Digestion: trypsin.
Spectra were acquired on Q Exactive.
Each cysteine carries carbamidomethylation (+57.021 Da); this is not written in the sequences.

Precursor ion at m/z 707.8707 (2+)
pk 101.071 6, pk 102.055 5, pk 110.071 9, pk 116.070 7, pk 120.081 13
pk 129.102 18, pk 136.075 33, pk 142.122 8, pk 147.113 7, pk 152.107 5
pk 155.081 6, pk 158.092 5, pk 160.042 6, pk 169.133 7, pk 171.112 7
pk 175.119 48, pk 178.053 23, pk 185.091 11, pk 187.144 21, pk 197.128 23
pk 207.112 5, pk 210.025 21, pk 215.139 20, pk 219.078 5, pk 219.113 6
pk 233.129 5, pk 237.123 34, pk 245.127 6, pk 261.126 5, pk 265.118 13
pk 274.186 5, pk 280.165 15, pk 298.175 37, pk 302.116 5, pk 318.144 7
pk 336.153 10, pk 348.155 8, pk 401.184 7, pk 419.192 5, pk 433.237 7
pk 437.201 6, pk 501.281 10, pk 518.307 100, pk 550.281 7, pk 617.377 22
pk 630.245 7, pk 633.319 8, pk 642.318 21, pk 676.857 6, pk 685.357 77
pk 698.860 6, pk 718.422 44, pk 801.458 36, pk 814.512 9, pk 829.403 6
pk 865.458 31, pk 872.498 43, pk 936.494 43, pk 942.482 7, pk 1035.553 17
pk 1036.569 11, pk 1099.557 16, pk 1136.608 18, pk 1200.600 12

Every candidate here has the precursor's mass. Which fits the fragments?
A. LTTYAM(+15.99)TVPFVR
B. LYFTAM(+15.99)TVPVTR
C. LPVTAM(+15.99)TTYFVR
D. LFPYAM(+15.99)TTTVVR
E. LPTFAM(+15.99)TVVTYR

Choose A, LTTYAM(+15.99)TVPFVR. Ion matches (b and y): 12 for A, 1 for B, 3 for C, 2 for D and 1 for E.

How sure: 0.99
Marked peaks: 120.081 is immonium F | 136.075 is immonium Y | 158.092 is y1-NH3 | 175.119 is y1 | 187.144 is a2 | 197.128 is b2-H2O | 215.139 is b2 | 219.078 is int(AM(+15.99)) | 237.123 is int(TY-CO) | 245.127 is int(PF) | 265.118 is int(TY) | 274.186 is y2 | 298.175 is b3-H2O | 318.144 is int(TYA-H2O) | 336.153 is int(TYA) | 348.155 is int(M(+15.99)TV) | 419.192 is int(AM(+15.99)TV) | 433.237 is y7++ | 437.201 is int(TTYA) | 501.281 is y4-NH3 | 518.307 is y4 | 550.281 is b5 | 617.377 is y5 | 633.319 is b6-CH4SO | 698.860 is prec-H2O++ | 718.422 is y6 | 801.458 is y7-CH4SO | 865.458 is y7 | 872.498 is y8-CH4SO | 936.494 is y8 | 1035.553 is y9-CH4SO | 1099.557 is y9 | 1136.608 is y10-CH4SO | 1200.600 is y10